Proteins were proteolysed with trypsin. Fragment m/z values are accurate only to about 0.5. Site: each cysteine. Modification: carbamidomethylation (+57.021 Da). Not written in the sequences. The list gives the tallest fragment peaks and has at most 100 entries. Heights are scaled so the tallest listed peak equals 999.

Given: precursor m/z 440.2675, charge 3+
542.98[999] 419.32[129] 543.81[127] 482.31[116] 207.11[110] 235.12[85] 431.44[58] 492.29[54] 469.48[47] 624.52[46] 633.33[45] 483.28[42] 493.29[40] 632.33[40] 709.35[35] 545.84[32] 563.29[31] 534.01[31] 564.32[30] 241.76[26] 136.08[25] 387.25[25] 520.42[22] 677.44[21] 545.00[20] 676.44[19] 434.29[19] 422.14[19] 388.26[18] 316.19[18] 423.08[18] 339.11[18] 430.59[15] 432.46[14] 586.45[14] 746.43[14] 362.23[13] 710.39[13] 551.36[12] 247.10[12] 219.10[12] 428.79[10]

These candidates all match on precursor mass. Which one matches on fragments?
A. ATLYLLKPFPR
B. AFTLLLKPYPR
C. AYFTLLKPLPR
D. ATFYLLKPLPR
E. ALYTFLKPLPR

Option C: AYFTLLKPLPR. Matched b and y ions per candidate: 2 for A, 4 for B, 9 for C, 7 for D and 6 for E.

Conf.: secure, 99%
Peak labels: 136.08 [Imm-Y], 207.11 [a_2], 235.12 [b_2], 469.48 [y_8 2+], 482.31 [y_4], 534.01 [y_9-H2O 2+], 542.98 [y_9 2+], 624.52 [y_10 2+], 709.35 [b_6], 710.39 [b_6 M+1]